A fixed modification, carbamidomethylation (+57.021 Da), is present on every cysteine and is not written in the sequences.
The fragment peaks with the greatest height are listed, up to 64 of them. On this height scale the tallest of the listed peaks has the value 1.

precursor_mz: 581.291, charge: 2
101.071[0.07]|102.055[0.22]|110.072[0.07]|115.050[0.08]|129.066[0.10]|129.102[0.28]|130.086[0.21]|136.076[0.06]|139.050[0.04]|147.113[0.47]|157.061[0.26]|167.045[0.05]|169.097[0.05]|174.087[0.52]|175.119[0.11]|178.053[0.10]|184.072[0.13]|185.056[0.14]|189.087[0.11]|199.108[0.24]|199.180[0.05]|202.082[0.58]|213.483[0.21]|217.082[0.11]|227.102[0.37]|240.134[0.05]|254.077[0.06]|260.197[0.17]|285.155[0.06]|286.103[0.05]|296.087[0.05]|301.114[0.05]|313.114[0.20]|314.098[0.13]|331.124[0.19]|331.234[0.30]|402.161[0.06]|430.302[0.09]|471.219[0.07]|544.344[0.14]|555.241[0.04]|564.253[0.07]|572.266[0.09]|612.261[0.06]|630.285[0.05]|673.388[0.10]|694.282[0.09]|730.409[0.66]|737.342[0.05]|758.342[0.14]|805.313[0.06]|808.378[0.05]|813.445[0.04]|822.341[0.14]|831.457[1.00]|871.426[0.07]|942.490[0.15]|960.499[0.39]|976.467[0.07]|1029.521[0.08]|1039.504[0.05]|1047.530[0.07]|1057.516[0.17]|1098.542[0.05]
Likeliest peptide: NSETGENVAIK
Estimated probability: 99%
Monoisotopic mass: 1160.5673 Da; Matched intensity: 66%; Bonds covered: 10 of 10; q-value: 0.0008; Precursor neutral mass: 1160.567 Da; Residues whose order the peaks leave open: none
Peaks accounted for:
831.457	y8
730.409	y7
202.082	b2
174.087	a2
147.113	y1
960.499	y9
331.234	y3
129.102	y1-H2O
102.055	Imm-E
130.086	y1-NH3
313.114	b3-H2O
331.124	b3
260.197	y2
942.490	y9-H2O
544.344	y5
185.056	b2-NH3
314.098	b3-NH3
184.072	b2-H2O
189.087	int SE-CO
217.082	int SE
673.388	y6
430.302	y4
1029.521	y10-H2O
1047.530	y10
285.155	int NVA
402.161	int TGEN
301.114	int GEN
813.445	y8-H2O

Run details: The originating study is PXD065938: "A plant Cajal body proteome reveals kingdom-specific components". Source species: Nicotiana benthamiana. Sample conditions: material: leaf; extract: streptavidin-enriched biotinylated proteins; treatment: biotin labelling; method: Q Exactive HF, top7; pooled peak list. enzyme=trypsin. Note that fragments of known charge are reported as if singly charged.